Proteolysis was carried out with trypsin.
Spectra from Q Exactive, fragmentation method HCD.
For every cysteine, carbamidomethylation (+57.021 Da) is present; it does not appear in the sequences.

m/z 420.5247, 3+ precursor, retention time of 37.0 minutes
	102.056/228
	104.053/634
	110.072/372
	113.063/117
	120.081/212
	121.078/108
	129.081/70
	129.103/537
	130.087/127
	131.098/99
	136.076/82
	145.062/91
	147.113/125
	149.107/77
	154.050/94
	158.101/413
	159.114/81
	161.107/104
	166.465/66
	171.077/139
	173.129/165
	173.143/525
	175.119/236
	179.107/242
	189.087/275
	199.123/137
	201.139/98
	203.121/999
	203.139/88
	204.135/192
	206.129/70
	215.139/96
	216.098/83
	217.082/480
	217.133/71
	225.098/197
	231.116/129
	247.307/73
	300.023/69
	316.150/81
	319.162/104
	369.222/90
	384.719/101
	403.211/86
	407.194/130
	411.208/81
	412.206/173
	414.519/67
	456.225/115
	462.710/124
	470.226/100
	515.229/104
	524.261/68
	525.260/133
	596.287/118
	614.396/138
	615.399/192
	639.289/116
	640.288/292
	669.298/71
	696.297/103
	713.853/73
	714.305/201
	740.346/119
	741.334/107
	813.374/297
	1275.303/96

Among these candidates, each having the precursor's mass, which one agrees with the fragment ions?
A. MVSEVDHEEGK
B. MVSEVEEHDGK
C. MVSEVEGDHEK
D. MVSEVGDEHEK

Select B (MVSEVEEHDGK). b and y ions with a match: 7 for A, 9 for B, 6 for C and 6 for D.

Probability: 99%
Assignments: 102.056 [E immonium], 104.053 [M immonium], 110.072 [H immonium], 129.103 [y1-H2O], 130.087 [y1-NH3], 147.113 [y1], 203.121 [a2], 204.135 [y2], 231.116 [b2], 316.150 [int VSE], 319.162 [y3], 407.194 [y7++], 414.519 [p-H2O+++], 456.225 [y4], 462.710 [y8-H2O++], 515.229 [y9++], 696.297 [y6-H2O], 714.305 [y6], 813.374 [y7]